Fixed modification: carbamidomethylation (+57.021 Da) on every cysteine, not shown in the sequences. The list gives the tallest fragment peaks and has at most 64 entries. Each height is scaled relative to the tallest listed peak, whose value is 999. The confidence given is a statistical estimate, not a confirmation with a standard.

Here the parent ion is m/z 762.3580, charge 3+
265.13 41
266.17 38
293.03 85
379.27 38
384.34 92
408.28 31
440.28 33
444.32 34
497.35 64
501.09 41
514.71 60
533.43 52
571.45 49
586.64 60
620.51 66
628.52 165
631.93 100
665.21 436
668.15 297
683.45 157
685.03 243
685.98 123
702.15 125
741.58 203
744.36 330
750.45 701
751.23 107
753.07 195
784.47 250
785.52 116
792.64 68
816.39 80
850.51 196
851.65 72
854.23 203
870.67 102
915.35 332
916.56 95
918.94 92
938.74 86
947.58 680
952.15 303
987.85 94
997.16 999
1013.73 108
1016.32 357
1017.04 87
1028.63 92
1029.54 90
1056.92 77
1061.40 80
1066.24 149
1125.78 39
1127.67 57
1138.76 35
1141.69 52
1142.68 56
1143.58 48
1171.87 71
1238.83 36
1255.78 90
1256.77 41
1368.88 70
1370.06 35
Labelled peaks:
| m/z | ion |
|---|---|
| 854.23 | y14 2+ |
| 918.94 | y15 2+ +E |
| 947.58 | y16 2+ +G |
| 997.16 | y17 2+ +V |
| 665.21 | y17 3+ |
| 1061.40 | y18 2+ +E |
| 293.03 | b2 +YE |
| 952.15 | b16 2+ |
| 1016.32 | b17 2+ +E |
| 1066.24 | b18 2+ +V |
| 1056.92 | b18-H2O 2+ |
| 265.13 | a2 |
Peptide call: YEVGEGMEK(+8)R(+10)EENFADEVK(+8) (99%)
Formula: C78[13C]18H147N17[15N]8O36S
Precursor error: -0.3 ppm
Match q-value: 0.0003
Organism: Staphylococcus aureus
Residues the ladder does not order: G6-D16

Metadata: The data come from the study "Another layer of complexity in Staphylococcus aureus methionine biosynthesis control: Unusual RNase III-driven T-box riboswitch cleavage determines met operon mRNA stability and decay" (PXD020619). The sample under study is from Staphylococcus aureus subsp. aureus str. Newman. Sample conditions: strain: Newman; material: cells; medium: chemically defined medium without methionine; treatment: methionine addition after methionine deprivation; dose: 10 mM methionine. The protease used was trypsin. Low-resolution MS/MS; allow 0.5 m/z on fragment masses.